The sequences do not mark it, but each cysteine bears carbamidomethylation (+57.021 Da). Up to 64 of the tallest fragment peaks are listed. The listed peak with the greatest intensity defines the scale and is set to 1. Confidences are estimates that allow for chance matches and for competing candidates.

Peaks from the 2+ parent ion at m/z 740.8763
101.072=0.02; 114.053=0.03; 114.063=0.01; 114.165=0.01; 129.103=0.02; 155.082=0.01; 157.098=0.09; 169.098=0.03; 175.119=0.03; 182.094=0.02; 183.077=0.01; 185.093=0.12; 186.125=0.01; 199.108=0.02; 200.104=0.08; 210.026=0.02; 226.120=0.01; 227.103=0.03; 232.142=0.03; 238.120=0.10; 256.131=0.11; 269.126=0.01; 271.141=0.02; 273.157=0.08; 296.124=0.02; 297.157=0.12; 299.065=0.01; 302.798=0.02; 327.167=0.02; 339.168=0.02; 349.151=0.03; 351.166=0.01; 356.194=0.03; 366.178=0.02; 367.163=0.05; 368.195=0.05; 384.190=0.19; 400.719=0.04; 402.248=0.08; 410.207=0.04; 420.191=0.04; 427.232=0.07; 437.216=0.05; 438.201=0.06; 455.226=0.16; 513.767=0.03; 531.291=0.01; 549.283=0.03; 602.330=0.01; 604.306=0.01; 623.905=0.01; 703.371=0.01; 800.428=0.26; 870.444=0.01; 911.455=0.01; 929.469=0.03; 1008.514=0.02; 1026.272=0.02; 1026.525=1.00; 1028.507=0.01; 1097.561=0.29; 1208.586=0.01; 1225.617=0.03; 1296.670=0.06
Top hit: SPAQAPEPTAEGLGR, 99%
Modifications: none
Formula: C62H101N19O23
Precursor mass error: +4.2 ppm
Explained intensity: 87%
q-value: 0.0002
Matched peaks:
Imm-Q: 101.072
a2: 157.098
int PA: 169.098
y1: 175.119
b2: 185.093
int PT: 199.108
int AQ: 200.104
int PE: 227.103
y2: 232.142
b3-H2O: 238.120
b3: 256.131
int AQA: 271.141
int PAQ: 297.157
a4: 356.194
b4-H2O: 366.178
b4-NH3: 367.163
int PAQA: 368.195
b4: 384.190
y8++: 400.719
y4: 402.248
a5: 427.232
b5-H2O: 437.216
b5-NH3: 438.201
b5: 455.226
y10++: 513.767
y5: 531.291
y11++: 549.283
y6: 602.330
y12-H2O++: 604.306
y7: 703.371
y8: 800.428
y9-H2O: 911.455
y9: 929.469
y10-H2O: 1008.514
y10: 1026.525
y11: 1097.561
y12-NH3: 1208.586
y12: 1225.617
y13: 1296.670

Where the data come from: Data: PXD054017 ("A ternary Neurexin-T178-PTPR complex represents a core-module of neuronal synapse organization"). Species listed for the study: Mus musculus and Rattus norvegicus. Protein cleavage by trypsin. Fragmentation method: HCD.